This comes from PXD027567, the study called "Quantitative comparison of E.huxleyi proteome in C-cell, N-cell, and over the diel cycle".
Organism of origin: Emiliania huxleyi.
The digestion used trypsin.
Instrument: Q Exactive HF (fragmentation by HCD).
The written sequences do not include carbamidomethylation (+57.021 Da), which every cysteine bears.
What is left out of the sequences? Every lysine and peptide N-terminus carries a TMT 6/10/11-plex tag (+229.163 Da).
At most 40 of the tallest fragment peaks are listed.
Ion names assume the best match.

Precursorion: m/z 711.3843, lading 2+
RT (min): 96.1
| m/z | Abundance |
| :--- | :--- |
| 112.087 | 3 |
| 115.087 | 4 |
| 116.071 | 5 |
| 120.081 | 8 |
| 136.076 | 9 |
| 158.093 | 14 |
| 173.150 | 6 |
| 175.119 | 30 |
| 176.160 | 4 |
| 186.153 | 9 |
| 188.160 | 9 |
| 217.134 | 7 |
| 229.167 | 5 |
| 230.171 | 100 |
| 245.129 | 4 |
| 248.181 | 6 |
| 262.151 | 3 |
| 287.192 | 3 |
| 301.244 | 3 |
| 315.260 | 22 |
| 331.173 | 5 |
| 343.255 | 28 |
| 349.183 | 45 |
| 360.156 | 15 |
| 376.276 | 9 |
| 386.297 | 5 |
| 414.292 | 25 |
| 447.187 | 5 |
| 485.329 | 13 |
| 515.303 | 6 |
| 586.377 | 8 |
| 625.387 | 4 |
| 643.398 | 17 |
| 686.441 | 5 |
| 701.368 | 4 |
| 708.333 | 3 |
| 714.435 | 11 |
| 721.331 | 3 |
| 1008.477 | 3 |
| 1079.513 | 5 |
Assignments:
ion	m/z
y1 +R	175.119
y2 +S	262.151
y3 +S	349.183
y6 +PFD	708.333
y10	1008.477
y11 +A	1079.513
b1 +L	343.255
b2 +A	414.292
b3 +A	485.329
b4 +T	586.377
b5 +G	643.398
b6 +A	714.435
y1-NH3	158.093
y3-H2O	331.173
y4-NH3	447.187
b5-H2O	625.387
a1	315.260
a2	386.297
a6	686.441
internal PF-CO	217.134
internal PF	245.129
internal PFD	360.156
imm(R-NH3)	112.087
imm(F)	120.081
cleaved tag	230.171
Call: LAATGAPFDSSR
Posterior probability: 0.99
Other candidates: -
Mods: only the fixed ones; Elemental formula: C59[13C]4H101N16[15N]O20; Precursor mass error: +1.9 ppm; Share of listed intensity explained: 82%; Bonds covered: 9 of 11; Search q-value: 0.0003; Precursor neutral mass: 1420.754 Da; Stretches of unproven order: P7-D9